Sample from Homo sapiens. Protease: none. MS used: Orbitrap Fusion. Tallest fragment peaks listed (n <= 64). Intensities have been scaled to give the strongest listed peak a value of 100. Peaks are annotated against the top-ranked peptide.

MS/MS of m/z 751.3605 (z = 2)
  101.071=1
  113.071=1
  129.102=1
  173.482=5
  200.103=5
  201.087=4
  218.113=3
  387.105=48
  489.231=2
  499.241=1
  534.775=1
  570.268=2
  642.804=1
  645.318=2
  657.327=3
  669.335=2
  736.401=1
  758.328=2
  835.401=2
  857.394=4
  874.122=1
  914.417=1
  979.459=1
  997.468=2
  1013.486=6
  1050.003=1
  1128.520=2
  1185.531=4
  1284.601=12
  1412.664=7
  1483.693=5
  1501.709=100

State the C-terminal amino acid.
Alanine (A)

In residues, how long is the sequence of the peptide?
15 residues in total.

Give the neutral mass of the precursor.
From (m/z − 1.00728) × 2 we get 1500.706 Da.

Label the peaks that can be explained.
* 101.071 = Imm-Q
* 200.103 = y2-H2O
* 201.087 = y2-NH3
* 218.113 = y2
* 489.231 = y5
* 570.268 = int PTSHF
* 642.804 = b13²⁺
* 645.318 = y7
* 657.327 = y13²⁺
* 669.335 = int PTSHFV
* 758.328 = b7
* 857.394 = b8
* 914.417 = b9
* 1013.486 = b10
* 1128.520 = b11
* 1185.531 = b12
* 1284.601 = b13
* 1412.664 = b14
* 1501.709 = precursor

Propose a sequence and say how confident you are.
1. GMPTSHFVGVDGVQA 0.99

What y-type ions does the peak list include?
y2, y5, y7 and y13.

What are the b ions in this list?
b7, b8, b9, b10, b11, b12, b13 and b14.

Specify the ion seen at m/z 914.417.
Ion b9 is the peak at m/z 914.417: the first 9 residues (GMPTSHFVG), charge 1+.